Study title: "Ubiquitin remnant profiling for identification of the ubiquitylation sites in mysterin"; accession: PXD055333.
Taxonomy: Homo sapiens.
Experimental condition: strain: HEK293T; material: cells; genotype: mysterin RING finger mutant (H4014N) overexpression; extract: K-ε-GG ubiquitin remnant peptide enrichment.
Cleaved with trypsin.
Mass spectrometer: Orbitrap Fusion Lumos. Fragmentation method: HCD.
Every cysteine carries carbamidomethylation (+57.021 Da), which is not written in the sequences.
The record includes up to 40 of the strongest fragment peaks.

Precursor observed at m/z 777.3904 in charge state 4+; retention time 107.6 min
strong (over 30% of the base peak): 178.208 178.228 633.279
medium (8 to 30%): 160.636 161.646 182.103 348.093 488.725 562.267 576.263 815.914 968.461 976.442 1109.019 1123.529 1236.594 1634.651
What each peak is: 576.263 y5 | 633.279 y6 +G | 976.442 b9 | 488.725 b9^2 | 1123.529 b10 +F | 562.267 b10^2 | 1236.594 b11 +L | 815.914 b15-NH3^2
Candidate sequences:
  HPAGQQLDEFLQLAVDK(gg)VEAGLGSGPCR (prob. 60%)
  other (prob. 40%)